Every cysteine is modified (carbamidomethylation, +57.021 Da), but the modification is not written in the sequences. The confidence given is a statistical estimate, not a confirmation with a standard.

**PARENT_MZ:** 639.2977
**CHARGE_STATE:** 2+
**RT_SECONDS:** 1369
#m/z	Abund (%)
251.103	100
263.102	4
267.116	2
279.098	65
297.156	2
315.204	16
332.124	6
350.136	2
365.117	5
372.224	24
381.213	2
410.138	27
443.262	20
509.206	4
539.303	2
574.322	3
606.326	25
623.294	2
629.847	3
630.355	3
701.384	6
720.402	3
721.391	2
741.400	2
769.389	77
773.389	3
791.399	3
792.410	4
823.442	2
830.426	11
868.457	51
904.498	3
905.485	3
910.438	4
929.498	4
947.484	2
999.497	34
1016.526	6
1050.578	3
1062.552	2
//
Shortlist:
1. DYMVYYAGPAK (prob. 0.99)
Chemical formula: C60H84N12O17S
Intensity explained: 82%
Cleavages seen: 7 of 10
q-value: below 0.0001
Taxon: Myxococcus xanthus
Stretches of unproven order: D1-Y2, P9-K11
Matched peaks: 251.10 is a2 | 279.10 is b2 | 297.16 is int AGPA | 315.20 is y3 | 372.22 is y4 | 410.14 is b3 | 443.26 is y5 | 509.21 is b4 | 606.33 is y6 | 769.39 is y7 | 868.46 is y8 | 999.50 is y9

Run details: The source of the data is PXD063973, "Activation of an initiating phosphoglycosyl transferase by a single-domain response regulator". The sample material stems from Myxococcus xanthus DK 1622. The sample: strain: DK1622 background; material: cells. For digestion, trypsin was used. For these measurements the instrument was Orbitrap Exploris 480 and fragmentation was done by HCD.